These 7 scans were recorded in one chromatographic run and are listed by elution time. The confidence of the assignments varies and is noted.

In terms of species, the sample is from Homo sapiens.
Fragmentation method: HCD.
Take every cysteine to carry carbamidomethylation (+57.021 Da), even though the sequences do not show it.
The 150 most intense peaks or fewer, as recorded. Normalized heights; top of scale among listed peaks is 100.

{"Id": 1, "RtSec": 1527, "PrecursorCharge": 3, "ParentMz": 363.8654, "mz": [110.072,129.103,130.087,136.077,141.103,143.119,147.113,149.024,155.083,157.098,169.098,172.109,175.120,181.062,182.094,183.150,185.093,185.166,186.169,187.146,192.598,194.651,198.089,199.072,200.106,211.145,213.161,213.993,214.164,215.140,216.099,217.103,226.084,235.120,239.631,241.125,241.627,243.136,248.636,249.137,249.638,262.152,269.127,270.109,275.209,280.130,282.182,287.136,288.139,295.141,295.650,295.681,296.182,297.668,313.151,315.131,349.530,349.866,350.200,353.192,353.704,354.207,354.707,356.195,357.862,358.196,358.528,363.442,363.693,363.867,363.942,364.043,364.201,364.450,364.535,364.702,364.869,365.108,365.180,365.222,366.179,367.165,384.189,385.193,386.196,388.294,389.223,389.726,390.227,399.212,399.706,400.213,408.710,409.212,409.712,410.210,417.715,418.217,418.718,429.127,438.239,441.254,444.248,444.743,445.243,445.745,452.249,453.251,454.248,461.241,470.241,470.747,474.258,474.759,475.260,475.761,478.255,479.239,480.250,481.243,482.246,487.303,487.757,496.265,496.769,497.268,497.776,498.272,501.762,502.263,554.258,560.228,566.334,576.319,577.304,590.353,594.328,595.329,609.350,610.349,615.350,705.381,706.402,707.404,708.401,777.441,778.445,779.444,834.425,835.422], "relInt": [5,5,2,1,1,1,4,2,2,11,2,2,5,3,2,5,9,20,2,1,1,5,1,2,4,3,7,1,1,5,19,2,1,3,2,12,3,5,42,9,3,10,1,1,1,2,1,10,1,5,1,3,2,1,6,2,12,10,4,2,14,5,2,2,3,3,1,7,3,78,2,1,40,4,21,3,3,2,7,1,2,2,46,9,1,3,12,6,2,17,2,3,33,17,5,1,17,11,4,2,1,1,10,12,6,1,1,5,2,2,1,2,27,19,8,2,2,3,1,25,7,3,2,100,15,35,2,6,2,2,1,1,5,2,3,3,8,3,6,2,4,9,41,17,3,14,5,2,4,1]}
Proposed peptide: PSQAPLPHSR [99%]
Peak assignments: {"175.120": "y1", "262.152": "y2", "399.212": "y3", "200.106": "y3++", "496.265": "y4", "248.636": "y4++", "609.350": "y5", "706.402": "y6", "353.704": "y6++", "777.441": "y7", "389.223": "y7++", "453.251": "y8++", "185.093": "b2", "313.151": "b3", "384.189": "b4", "481.243": "b5", "594.328": "b6", "478.255": "y4-H2O", "479.239": "y4-NH3", "239.631": "y4-H2O++", "444.248": "y8-H2O++", "444.743": "y8-NH3++", "295.141": "b3-H2O", "366.179": "b4-H2O", "367.165": "b4-NH3", "576.319": "b6-H2O", "577.304": "b6-NH3", "157.098": "a2", "356.195": "a4", "566.334": "a6", "357.862": "precursor-H2O+++", "363.867": "precursor+++", "141.103": "int AP-CO", "169.098": "int AP", "183.150": "int PL-CO", "198.089": "int SQ-H2O", "211.145": "int PL", "216.099": "int SQ", "235.120": "int PH", "269.127": "int SQA-H2O", "282.182": "int APL", "287.136": "int SQA", "110.072": "imm(H)", "217.103": "int SQ isotope", "249.137": "y4++ isotope", "249.638": "y4++ 2nd isotope", "288.139": "int SQA isotope", "354.207": "y6++ isotope", "354.707": "y6++ 2nd isotope", "358.196": "precursor-H2O+++ isotope", "358.528": "precursor-H2O+++ 2nd isotope", "364.201": "precursor+++ isotope", "364.535": "precursor+++ 2nd isotope", "364.869": "precursor+++ 3rd isotope", "385.193": "b4 isotope", "386.196": "b4 2nd isotope", "389.726": "y7++ isotope", "390.227": "y7++ 2nd isotope", "400.213": "y3 isotope", "445.243": "y8-NH3++ isotope", "445.745": "y8-NH3++ 2nd isotope", "482.246": "b5 isotope", "497.268": "y4 isotope", "498.272": "y4 2nd isotope", "595.329": "b6 isotope", "610.349": "y5 isotope", "707.404": "y6 isotope", "708.401": "y6 2nd isotope", "778.445": "y7 isotope", "779.444": "y7 2nd isotope"}

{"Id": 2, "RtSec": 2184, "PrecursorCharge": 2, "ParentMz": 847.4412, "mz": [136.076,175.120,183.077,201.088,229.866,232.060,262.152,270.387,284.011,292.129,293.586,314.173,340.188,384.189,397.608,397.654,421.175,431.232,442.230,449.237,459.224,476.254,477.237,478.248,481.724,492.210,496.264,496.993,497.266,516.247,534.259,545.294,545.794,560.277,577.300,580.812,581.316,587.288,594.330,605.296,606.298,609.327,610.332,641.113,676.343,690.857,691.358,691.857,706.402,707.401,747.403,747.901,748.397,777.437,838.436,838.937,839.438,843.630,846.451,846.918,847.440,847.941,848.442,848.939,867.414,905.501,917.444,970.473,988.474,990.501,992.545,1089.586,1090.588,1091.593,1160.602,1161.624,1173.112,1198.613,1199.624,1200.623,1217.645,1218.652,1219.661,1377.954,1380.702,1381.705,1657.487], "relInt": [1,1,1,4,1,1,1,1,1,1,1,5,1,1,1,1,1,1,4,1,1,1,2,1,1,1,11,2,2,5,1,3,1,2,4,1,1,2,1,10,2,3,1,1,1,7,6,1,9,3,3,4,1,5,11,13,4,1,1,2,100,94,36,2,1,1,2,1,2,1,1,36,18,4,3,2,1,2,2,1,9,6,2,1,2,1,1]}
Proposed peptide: Q(+0.98)ALYGAPSQAPLPHSR [99%]
Peak assignments: {"175.120": "y1", "262.152": "y2", "496.264": "y4", "706.402": "y6", "777.437": "y7", "905.501": "y8", "992.545": "y9", "1089.586": "y10", "545.294": "y10++", "580.812": "y11++", "1217.645": "y12", "609.327": "y12++", "1380.702": "y13", "690.857": "y13++", "747.403": "y14++", "201.088": "b2", "314.173": "b3", "477.237": "b4", "534.259": "b5", "605.296": "b6", "917.444": "b9", "988.474": "b10", "1198.613": "b12", "478.248": "y4-H2O", "183.077": "b2-H2O", "459.224": "b4-H2O", "516.247": "b5-H2O", "587.288": "b6-H2O", "970.473": "b10-H2O", "577.300": "a6", "838.436": "precursor-H2O++", "838.937": "precursor-NH3++", "847.440": "precursor++", "292.129": "int YGA", "384.189": "int APSQ", "594.330": "int PSQAPL", "136.076": "imm(Y)", "497.266": "y4 isotope", "545.794": "y10++ isotope", "606.298": "b6 isotope", "691.358": "y13++ isotope", "691.857": "y13++ 2nd isotope", "707.401": "y6 isotope", "747.901": "y14++ isotope", "748.397": "y14++ 2nd isotope", "839.438": "precursor-NH3++ isotope", "847.941": "precursor++ isotope", "848.442": "precursor++ 2nd isotope", "848.939": "precursor++ 3rd isotope", "1090.588": "y10 isotope", "1091.593": "y10 2nd isotope", "1199.624": "b12 isotope", "1200.623": "b12 2nd isotope", "1218.652": "y12 isotope", "1219.661": "y12 2nd isotope", "1381.705": "y13 isotope"}

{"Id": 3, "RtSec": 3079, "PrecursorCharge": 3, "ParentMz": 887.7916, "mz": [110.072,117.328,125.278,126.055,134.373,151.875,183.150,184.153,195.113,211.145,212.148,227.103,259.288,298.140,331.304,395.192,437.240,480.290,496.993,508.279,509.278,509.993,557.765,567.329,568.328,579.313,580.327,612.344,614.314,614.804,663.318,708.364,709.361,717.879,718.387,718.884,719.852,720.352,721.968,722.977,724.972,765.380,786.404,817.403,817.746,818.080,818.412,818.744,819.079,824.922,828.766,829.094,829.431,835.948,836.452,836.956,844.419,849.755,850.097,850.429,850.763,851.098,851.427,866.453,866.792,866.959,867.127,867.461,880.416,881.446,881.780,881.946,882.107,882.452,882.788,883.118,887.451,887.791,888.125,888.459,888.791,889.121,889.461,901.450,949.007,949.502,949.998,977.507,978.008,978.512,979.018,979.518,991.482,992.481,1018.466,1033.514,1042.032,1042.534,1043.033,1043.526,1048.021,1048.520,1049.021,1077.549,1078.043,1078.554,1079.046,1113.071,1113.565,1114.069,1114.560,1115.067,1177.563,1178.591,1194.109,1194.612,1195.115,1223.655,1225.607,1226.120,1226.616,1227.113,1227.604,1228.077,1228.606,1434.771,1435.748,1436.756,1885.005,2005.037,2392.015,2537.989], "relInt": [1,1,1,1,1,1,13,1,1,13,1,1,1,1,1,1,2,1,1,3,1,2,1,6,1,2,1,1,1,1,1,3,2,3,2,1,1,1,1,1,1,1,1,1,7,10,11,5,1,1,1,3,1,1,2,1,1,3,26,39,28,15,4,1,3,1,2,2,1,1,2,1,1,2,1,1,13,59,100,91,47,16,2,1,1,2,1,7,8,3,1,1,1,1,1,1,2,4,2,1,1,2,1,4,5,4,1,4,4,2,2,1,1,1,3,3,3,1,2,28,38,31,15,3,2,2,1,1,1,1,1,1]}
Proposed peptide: LPPEAAEGPEVHPNPLLWM(+15.99)PPPTR [98%]
Peak assignments: {"567.329": "y5", "1223.655": "y10", "612.344": "y10++", "1434.771": "y12", "717.879": "y12++", "786.404": "y13++", "835.948": "y14++", "949.007": "y16++", "977.507": "y17++", "1042.032": "y18++", "1077.549": "y19++", "1113.071": "y20++", "1177.563": "y21++", "1226.120": "y22++", "817.746": "y22+++", "850.097": "y23+++", "211.145": "b2", "437.240": "b4", "508.279": "b5", "579.313": "b6", "708.364": "b7", "765.380": "b8", "991.482": "b10", "614.314": "b12++", "719.852": "b14++", "824.922": "b16++", "881.446": "b17++", "1048.021": "b19++", "1033.514": "y18-NH3++", "1194.109": "y22-CH4SO++", "844.419": "b9-H2O", "183.150": "a2", "866.453": "precursor-CH4SO+++", "881.780": "precursor-H2O+++", "887.791": "precursor+++", "195.113": "int PP", "227.103": "int PE", "298.140": "int PEA", "395.192": "int PPEA", "110.072": "imm(H)", "184.153": "a2 isotope", "212.148": "b2 isotope", "509.278": "b5 isotope", "568.328": "y5 isotope", "709.361": "b7 isotope", "718.387": "y12++ isotope", "718.884": "y12++ 2nd isotope", "720.352": "b14++ isotope", "818.080": "y22+++ isotope", "818.412": "y22+++ 2nd isotope", "818.744": "y22+++ 3rd isotope", "850.429": "y23+++ isotope", "850.763": "y23+++ 2nd isotope", "851.098": "y23+++ 3rd isotope", "881.946": "b17++ isotope", "882.107": "precursor-H2O+++ isotope", "888.125": "precursor+++ isotope", "888.459": "precursor+++ 2nd isotope", "888.791": "precursor+++ 3rd isotope", "949.502": "y16++ isotope", "949.998": "y16++ 2nd isotope", "978.008": "y17++ isotope", "978.512": "y17++ 2nd isotope", "979.018": "y17++ 3rd isotope", "992.481": "b10 isotope", "1042.534": "y18++ isotope", "1043.033": "y18++ 2nd isotope", "1043.526": "y18++ 3rd isotope", "1048.520": "b19++ isotope", "1049.021": "b19++ 2nd isotope", "1078.043": "y19++ isotope", "1078.554": "y19++ 2nd isotope", "1113.565": "y20++ isotope", "1114.069": "y20++ 2nd isotope", "1194.612": "y22-CH4SO++ isotope", "1195.115": "y22-CH4SO++ 2nd isotope", "1226.616": "y22++ isotope", "1227.113": "y22++ 2nd isotope"}

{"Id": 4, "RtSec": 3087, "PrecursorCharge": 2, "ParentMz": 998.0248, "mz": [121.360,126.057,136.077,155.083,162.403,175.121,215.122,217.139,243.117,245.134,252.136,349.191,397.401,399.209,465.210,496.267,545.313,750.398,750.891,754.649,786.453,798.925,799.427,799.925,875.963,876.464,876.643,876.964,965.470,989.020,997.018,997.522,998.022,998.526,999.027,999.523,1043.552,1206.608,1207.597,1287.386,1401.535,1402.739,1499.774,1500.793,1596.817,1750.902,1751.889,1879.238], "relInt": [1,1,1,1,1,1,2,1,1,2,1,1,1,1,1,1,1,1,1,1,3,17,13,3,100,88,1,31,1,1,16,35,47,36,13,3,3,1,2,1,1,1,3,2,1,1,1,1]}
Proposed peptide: MLPGPPPVYAADSNSPLLR [90%]
Peak assignments: {"175.121": "y1", "786.453": "y7", "1043.552": "y10", "1206.608": "y11", "1402.739": "y13", "1499.774": "y14", "750.398": "y14++", "1596.817": "y15", "798.925": "y15++", "1750.902": "y17", "875.963": "y17++", "245.134": "b2", "399.209": "b4", "496.267": "b5", "217.139": "a2", "989.020": "precursor-H2O++", "998.022": "precursor++", "155.083": "int PG", "252.136": "int PGP", "349.191": "int PGPP", "545.313": "int PGPPPV", "136.077": "imm(Y)", "799.427": "y15++ isotope", "799.925": "y15++ 2nd isotope", "876.464": "y17++ isotope", "876.964": "y17++ 2nd isotope", "998.526": "precursor++ isotope", "999.027": "precursor++ 2nd isotope", "999.523": "precursor++ 3rd isotope"}

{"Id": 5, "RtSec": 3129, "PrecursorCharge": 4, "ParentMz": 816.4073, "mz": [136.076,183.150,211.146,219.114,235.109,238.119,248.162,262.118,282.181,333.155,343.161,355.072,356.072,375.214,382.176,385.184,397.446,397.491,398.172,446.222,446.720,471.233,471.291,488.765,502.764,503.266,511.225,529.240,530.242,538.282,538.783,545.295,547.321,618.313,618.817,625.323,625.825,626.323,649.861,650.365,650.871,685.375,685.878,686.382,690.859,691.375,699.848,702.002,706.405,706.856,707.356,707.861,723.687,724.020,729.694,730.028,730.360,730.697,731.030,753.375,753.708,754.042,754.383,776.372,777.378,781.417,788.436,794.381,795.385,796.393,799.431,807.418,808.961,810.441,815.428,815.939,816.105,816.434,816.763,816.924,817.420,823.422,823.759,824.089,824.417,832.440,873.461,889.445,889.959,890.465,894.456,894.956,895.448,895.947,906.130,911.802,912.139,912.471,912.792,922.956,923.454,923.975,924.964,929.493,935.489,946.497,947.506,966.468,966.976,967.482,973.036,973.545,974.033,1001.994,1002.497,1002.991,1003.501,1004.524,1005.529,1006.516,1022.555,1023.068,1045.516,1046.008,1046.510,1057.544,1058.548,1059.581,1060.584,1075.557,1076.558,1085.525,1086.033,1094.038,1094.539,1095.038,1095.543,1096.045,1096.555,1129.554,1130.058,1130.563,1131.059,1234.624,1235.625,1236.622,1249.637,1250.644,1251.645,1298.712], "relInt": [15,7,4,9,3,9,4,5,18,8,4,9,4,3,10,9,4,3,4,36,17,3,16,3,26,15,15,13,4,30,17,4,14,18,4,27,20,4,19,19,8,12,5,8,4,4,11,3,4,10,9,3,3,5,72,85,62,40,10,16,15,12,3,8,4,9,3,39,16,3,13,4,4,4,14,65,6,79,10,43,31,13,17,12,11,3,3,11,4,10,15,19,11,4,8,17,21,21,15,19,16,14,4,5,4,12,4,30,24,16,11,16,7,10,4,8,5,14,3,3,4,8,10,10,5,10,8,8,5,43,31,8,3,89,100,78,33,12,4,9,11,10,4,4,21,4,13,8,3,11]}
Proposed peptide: AAGGGAGSPPAPLAPSASGPPVCKSSEVLYERPQ [60%] or other [40%]
Peak assignments: {"894.956": "y15++", "385.184": "b6", "529.240": "b8", "794.381": "b11", "1004.524": "b13", "1075.557": "b14", "511.225": "b8-H2O", "776.372": "b11-H2O", "1057.544": "b14-H2O", "136.076": "imm(Y)", "530.242": "b8 isotope", "777.378": "b11-H2O isotope", "795.385": "b11 isotope", "796.393": "b11 2nd isotope", "1005.529": "b13 isotope", "1058.548": "b14-H2O isotope", "1076.558": "b14 isotope"}

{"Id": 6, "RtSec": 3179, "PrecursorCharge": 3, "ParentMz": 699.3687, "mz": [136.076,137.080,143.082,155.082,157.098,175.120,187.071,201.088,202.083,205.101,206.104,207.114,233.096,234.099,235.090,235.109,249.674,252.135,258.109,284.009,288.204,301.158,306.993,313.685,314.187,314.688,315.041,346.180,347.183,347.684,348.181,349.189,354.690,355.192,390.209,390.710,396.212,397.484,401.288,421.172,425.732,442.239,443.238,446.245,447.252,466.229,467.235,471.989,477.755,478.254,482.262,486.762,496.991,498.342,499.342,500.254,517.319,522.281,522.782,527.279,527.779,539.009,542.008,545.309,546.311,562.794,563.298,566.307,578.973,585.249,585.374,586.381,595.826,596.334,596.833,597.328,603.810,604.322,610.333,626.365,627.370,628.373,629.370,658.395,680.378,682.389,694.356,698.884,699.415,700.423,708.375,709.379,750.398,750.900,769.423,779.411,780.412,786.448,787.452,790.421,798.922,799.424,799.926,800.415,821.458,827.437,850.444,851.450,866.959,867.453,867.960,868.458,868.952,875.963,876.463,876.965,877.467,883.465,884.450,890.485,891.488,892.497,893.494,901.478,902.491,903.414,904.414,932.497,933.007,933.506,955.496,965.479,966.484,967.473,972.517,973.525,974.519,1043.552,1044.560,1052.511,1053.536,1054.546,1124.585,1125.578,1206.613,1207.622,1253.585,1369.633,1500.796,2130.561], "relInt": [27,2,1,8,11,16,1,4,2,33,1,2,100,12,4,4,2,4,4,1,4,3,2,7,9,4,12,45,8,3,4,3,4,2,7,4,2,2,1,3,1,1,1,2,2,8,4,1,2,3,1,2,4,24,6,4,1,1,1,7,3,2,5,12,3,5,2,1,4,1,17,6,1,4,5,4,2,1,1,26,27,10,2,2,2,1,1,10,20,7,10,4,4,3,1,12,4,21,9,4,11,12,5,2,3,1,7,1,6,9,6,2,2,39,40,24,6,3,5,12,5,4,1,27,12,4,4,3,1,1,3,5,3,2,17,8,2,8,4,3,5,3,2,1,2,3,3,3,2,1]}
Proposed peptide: TMLPGPPPVYAADSNSPLLR [99%]
Peak assignments: {"175.120": "y1", "288.204": "y2", "401.288": "y3", "498.342": "y4", "249.674": "y4++", "585.374": "y5", "786.448": "y7", "901.478": "y8", "972.517": "y9", "486.762": "y9++", "1043.552": "y10", "522.281": "y10++", "1206.613": "y11", "603.810": "y11++", "750.398": "y14++", "798.922": "y15++", "827.437": "y16++", "875.963": "y17++", "932.497": "y18++", "233.096": "b2", "346.180": "b3", "443.238": "b4", "500.254": "b5", "694.356": "b7", "890.485": "b9", "1124.585": "b11", "682.389": "y6-NH3", "769.423": "y7-NH3", "883.465": "y8-H2O", "884.450": "y8-NH3", "442.239": "y8-H2O++", "955.496": "y9-NH3", "477.755": "y9-H2O++", "866.959": "y17-H2O++", "867.453": "y17-NH3++", "205.101": "a2", "143.082": "int AA", "155.082": "int PG", "187.071": "int AD", "202.083": "int SN", "207.114": "int YA-CO", "235.109": "int YA", "252.135": "int PGP", "258.109": "int AAD", "349.189": "int PGPP", "421.172": "int YAAD", "446.245": "int PGPPP", "545.309": "int PGPPPV", "136.076": "imm(Y)", "137.080": "imm(Y) isotope", "206.104": "a2 isotope", "234.099": "b2 isotope", "347.183": "b3 isotope", "499.342": "y4 isotope", "522.782": "y10++ isotope", "546.311": "int PGPPPV isotope", "586.381": "y5 isotope", "750.900": "y14++ isotope", "787.452": "y7 isotope", "799.424": "y15++ isotope", "799.926": "y15++ 2nd isotope", "867.960": "y17-NH3++ isotope", "868.458": "y17-NH3++ 2nd isotope", "868.952": "y17-NH3++ 3rd isotope", "876.463": "y17++ isotope", "876.965": "y17++ 2nd isotope", "877.467": "y17++ 3rd isotope", "891.488": "b9 isotope", "892.497": "b9 2nd isotope", "893.494": "b9 3rd isotope", "933.007": "y18++ isotope", "933.506": "y18++ 2nd isotope", "973.525": "y9 isotope", "1044.560": "y10 isotope"}

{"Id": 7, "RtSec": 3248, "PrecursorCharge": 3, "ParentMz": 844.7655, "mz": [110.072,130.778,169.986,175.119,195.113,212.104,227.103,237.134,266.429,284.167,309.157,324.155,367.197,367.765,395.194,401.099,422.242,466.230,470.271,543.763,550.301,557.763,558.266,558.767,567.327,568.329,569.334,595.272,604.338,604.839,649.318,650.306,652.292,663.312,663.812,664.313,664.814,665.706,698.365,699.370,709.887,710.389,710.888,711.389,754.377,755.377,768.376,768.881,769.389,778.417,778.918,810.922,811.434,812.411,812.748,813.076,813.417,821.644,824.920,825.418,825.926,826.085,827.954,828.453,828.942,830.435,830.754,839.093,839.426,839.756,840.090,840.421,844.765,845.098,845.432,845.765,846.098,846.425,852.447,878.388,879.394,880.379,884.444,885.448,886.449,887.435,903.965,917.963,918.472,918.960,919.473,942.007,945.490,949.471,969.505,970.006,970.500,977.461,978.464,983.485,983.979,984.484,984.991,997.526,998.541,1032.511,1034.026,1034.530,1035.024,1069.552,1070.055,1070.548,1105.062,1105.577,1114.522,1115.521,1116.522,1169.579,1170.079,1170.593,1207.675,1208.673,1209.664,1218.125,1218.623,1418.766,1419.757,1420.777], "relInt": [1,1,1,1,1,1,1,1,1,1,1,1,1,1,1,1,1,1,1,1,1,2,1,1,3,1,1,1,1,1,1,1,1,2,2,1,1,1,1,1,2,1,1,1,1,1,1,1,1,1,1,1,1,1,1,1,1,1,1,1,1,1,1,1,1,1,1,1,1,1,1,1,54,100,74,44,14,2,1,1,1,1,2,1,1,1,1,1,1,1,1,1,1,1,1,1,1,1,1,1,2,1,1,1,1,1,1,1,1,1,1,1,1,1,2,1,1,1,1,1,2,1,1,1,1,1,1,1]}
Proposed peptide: PPEAAEGPEVHPNPLLWMPPPTR [99%]
Peak assignments: {"175.119": "y1", "470.271": "y4", "567.327": "y5", "284.167": "y5++", "698.365": "y6", "884.444": "y7", "997.526": "y8", "1207.675": "y10", "604.338": "y10++", "1418.766": "y12", "709.887": "y12++", "778.417": "y13++", "827.954": "y14++", "969.505": "y17++", "1034.026": "y18++", "1069.552": "y19++", "1105.062": "y20++", "1169.579": "y21++", "1218.125": "y22++", "812.411": "y22+++", "195.113": "b2", "324.155": "b3", "395.194": "b4", "466.230": "b5", "595.272": "b6", "652.292": "b7", "878.388": "b9", "977.461": "b10", "1114.522": "b11", "557.763": "b11++", "663.312": "b13++", "768.376": "b15++", "824.920": "b16++", "917.963": "b17++", "983.485": "b18++", "550.301": "y5-NH3", "367.197": "a4", "949.471": "a10", "839.093": "precursor-NH3+++", "844.765": "precursor+++", "212.104": "int PN", "227.103": "int PE", "237.134": "int VH", "309.157": "int PNP", "422.242": "int PNPL", "110.072": "imm(H)", "558.266": "b11++ isotope", "558.767": "b11++ 2nd isotope", "568.329": "y5 isotope", "569.334": "y5 2nd isotope", "604.839": "y10++ isotope", "663.812": "b13++ isotope", "664.313": "b13++ 2nd isotope", "664.814": "b13++ 3rd isotope", "699.370": "y6 isotope", "710.389": "y12++ isotope", "710.888": "y12++ 2nd isotope", "711.389": "y12++ 3rd isotope", "768.881": "b15++ isotope", "769.389": "b15++ 2nd isotope", "778.918": "y13++ isotope", "812.748": "y22+++ isotope", "813.076": "y22+++ 2nd isotope", "813.417": "y22+++ 3rd isotope", "825.418": "b16++ isotope", "825.926": "b16++ 2nd isotope", "828.453": "y14++ isotope", "839.426": "precursor-NH3+++ isotope", "839.756": "precursor-NH3+++ 2nd isotope", "840.090": "precursor-NH3+++ 3rd isotope", "845.098": "precursor+++ isotope", "845.432": "precursor+++ 2nd isotope", "845.765": "precursor+++ 3rd isotope", "879.394": "b9 isotope", "885.448": "y7 isotope", "886.449": "y7 2nd isotope", "918.472": "b17++ isotope", "970.006": "y17++ isotope", "970.500": "y17++ 2nd isotope", "978.464": "b10 isotope", "983.979": "b18++ isotope", "984.484": "b18++ 2nd isotope", "984.991": "b18++ 3rd isotope", "1034.530": "y18++ isotope", "1035.024": "y18++ 2nd isotope", "1115.521": "b11 isotope", "1116.522": "b11 2nd isotope", "1170.079": "y21++ isotope", "1208.673": "y10 isotope"}